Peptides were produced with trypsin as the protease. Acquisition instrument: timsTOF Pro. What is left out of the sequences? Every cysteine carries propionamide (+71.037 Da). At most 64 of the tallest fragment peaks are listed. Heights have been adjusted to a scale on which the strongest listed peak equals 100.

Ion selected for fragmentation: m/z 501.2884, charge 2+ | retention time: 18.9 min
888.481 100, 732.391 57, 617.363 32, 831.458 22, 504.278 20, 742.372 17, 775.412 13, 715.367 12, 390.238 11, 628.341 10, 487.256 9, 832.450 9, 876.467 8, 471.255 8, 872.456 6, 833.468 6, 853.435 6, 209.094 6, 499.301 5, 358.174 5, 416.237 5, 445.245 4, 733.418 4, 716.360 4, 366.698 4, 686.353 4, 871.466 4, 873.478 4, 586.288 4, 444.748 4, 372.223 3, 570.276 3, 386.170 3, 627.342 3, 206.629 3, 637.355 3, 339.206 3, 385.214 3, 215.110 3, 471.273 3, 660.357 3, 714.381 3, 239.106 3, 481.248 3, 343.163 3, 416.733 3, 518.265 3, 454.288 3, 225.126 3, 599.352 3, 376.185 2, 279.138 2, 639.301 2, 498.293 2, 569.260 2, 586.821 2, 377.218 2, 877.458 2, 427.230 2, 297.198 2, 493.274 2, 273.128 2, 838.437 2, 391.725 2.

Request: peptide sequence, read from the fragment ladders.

Precursor m/z 501.2884 at 2+ works out to 1000.562 Da neutral mass.

y ladder from the C-terminus, baseline water + proton = 19.018:
y(n) 390.238: +371.220 = a gap (residues unknown)
y(n) 504.278: +114.040 = N
y(n) 617.363: +113.085 = L/I
y(n) 732.391: +115.028 = D
y(n) 831.458: +99.067 = V
y(n) 888.481: +57.023 = G
Last y ion to whole peptide (MH+): 113.09 = L/I

b ladder, read from the N-terminal end, beginning with a proton (1.007):
b(n) 385.214: +384.207 = a gap (residues unknown)
b(n) 498.293: +113.079 = L/I

These steps get as far as LGVDLN(371.220 Da), leaving the gaps open. I and L are not distinguished.

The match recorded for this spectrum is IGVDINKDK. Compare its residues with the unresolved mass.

Gap 371.220 -> KDK (371.217)
Total: 1000.555 Da calculated, 1000.562 Da from the precursor.

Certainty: 0.99
Peak identities: y3 at 390.24 | y4 at 504.28 | y5 at 617.36 | y6 at 732.39 | y6^2+ at 366.70 | y7 at 831.46 | y7^2+ at 416.24 | y8 at 888.48 | y8^2+ at 444.75 | b4 at 385.21 | b5 at 498.29 | y3-18 at 372.22 | y4-17 at 487.26 | y5-18 at 599.35 | y6-18 at 714.38 | y6-17 at 715.37 | b8-17 at 838.44 | int. DIN at 343.16 | int. NKD at 358.17 | int. DINK at 471.26